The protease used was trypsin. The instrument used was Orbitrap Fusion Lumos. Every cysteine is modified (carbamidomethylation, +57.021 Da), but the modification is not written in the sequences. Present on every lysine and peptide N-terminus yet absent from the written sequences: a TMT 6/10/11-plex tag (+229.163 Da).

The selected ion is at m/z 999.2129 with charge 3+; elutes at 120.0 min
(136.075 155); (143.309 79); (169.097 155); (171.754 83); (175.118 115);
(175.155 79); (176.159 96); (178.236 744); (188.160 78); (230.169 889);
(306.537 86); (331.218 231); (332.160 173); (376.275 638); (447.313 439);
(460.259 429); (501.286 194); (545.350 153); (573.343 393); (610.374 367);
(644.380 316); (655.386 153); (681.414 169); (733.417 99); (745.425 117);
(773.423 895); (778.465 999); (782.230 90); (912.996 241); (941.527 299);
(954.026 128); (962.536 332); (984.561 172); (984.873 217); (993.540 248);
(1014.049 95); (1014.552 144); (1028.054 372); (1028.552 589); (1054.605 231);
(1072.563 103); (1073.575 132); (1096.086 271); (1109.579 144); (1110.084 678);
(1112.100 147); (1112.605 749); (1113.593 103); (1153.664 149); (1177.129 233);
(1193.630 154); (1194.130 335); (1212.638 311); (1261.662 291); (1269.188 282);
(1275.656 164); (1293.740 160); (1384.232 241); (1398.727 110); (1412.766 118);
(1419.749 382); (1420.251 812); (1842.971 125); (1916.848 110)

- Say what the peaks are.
  778.465 = y5, 773.423 = b5, 230.169 = whole tag, 376.275 = y1, 1028.552 = b17 2+ M+1, 447.313 = y2, 460.259 = b2, 573.343 = b3, 1028.054 = b17 2+, 610.374 = y3, 1194.130 = b20 2+ M+1, 962.536 = b16 2+, 644.380 = b4, 941.527 = y6, 993.540 = precursor-NH3 3+, 912.996 = b15 2+, 331.218 = b1, 1054.605 = b8, 332.160 = internal TVM, 681.414 = y4, 169.097 = internal PA, 136.075 = immonium Y, 1193.630 = b20 2+, 545.350 = a3, 655.386 = b10 2+, 1153.664 = b9, 1112.100 = y18 2+, 1109.579 = b18 2+, 1073.575 = y7 M+1, 954.026 = b16-NH3 2+, 1842.971 = y14, 745.425 = b12-H2O 2+, 1072.563 = y7

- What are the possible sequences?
  1) TELAEPIAVRPTSETVMYPAYAK: very strong

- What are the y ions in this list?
  y1, y2, y3, y4, y5, y6, y7, y14 and y18.

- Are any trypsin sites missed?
  There are none.